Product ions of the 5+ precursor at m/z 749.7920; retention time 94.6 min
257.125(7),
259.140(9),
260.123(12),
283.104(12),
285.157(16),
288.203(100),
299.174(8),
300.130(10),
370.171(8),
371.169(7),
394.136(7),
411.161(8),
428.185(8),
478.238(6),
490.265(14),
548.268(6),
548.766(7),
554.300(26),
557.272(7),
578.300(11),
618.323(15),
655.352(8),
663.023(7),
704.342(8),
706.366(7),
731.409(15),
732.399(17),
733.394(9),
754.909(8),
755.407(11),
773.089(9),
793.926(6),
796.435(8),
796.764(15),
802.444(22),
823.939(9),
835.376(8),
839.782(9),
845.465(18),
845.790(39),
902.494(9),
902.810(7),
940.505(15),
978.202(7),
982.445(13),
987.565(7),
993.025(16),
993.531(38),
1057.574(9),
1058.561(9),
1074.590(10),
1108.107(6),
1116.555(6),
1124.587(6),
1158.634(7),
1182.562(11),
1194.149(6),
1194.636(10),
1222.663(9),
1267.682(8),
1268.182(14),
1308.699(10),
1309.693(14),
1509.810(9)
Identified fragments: 288.203 is y2, 490.265 is y4, 618.323 is y5, 731.409 is y6, 802.444 is y7, 987.565 is y8, 1074.590 is y9, 1308.699 is y11, 754.909 is y13(2+), 993.025 is y17(2+), 260.123 is b3, 1057.574 is y9-17, 370.171 is b4-18, 428.185 is b5-17, 285.157 is internal NAV, 299.174 is internal INA, 300.130 is internal QGN, 371.169 is internal NQQ, 755.407 is y13(2+) 13C, 1309.693 is y11 13C
ID: SATQGNQQINAVFATTKPEIHSLSFSK[Carbamidomethyl]ALQSDLR
Reliability: 40%
Runners-up: none

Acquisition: This one is from Bombyx mori. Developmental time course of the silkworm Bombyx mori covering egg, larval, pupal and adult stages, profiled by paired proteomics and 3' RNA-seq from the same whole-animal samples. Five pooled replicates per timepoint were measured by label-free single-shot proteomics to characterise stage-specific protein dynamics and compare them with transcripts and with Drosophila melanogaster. Sample conditions: material: whole animal; time: egg, freshly laid (white); stage: egg. The enzyme used for digestion was trypsin. The mass spectrometer used was Orbitrap Exploris 480, with HCD as the fragmentation method.